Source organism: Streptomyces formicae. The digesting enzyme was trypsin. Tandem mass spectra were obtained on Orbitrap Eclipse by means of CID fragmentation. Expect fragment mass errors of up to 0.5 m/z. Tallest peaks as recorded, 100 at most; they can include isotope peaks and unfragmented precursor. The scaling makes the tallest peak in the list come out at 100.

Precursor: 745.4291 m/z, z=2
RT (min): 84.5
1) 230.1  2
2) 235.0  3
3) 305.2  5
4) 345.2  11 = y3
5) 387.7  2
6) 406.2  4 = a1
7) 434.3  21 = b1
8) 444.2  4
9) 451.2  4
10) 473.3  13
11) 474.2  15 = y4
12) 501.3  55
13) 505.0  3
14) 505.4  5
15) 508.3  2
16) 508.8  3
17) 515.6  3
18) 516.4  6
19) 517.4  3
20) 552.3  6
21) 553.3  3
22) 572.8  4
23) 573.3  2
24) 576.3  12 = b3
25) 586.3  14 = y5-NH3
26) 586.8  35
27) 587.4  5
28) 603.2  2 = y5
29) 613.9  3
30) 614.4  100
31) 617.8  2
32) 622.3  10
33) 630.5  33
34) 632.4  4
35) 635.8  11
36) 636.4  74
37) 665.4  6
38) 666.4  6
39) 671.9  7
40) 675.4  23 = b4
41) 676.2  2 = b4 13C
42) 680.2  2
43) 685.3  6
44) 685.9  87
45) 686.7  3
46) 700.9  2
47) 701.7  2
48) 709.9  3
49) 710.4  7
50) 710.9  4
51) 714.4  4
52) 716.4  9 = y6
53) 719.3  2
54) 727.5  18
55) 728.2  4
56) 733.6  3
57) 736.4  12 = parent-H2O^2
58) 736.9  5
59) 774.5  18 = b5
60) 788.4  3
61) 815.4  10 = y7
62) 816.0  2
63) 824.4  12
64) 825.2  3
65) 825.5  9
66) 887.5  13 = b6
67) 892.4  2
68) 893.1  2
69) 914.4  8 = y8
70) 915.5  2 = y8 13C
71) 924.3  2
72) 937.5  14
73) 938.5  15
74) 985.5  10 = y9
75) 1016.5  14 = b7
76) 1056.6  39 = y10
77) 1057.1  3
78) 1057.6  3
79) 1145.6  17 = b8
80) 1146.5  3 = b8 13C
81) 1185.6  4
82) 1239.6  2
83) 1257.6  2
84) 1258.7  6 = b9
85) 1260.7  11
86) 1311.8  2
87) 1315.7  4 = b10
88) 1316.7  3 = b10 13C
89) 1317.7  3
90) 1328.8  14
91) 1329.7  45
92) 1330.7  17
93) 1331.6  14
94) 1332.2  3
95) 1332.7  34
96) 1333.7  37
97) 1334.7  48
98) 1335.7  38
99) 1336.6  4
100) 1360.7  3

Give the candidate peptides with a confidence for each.
1) [TMTpro]-EAAVVLEELGR: near certain